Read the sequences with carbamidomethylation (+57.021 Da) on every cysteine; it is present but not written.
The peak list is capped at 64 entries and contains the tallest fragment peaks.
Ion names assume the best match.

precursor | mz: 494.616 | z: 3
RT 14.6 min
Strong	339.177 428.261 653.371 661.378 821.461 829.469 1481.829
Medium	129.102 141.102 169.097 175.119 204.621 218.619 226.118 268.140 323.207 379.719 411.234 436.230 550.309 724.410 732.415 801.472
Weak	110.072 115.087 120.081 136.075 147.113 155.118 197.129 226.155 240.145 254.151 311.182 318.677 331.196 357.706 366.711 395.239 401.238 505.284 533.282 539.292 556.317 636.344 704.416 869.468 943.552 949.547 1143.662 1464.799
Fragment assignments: 141.102 (internal AP-CO) | 169.097 (internal AP) | 175.119 (y1) | 218.619 (b4++) | 226.118 (internal PQ) | 226.155 (internal PK) | 240.145 (a2) | 254.151 (internal PGV) | 268.140 (b2) | 311.182 (a3) | 318.677 (y6-NH3++) | 323.207 (internal PPK) | 331.196 (b6++) | 339.177 (b3) | 379.719 (b7++) | 411.234 (y8++) | 428.261 (y4) | 436.230 (b4) | 505.284 (a5) | 533.282 (b5) | 539.292 (y5-NH3) | 556.317 (y5) | 636.344 (y6-NH3) | 653.371 (y6) | 661.378 (b6) | 724.410 (y7) | 801.472 (a8) | 821.461 (y8) | 829.469 (b8) | 1143.662 (y11) | 1481.829 (p)
Top candidate: [-17.0265]-QRAPPKPAPQPGVR
Reliability: 0.99
Modifications: cyclisation to pyroglutamate on the N-terminus | Molecular formula: C66H108N22O17 | Calculated monoisotopic mass: 1480.8263 Da | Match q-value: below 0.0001 | From protein: Phosphoacetylglucosamine mutase (SMACR_05188, A0A8S8ZSI7) | Protein's organism: Sordaria macrospora

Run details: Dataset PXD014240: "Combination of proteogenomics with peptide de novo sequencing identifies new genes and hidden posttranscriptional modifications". Derived from Sordaria macrospora. Recorded for this sample: strain: R19027 (wild type); genotype: wild type; genome: PRJNA391581; material: mycelium; time: 7 days; medium: BMM liquid medium; method: trypsin digestion, pH 8. For digestion, trypsin was used.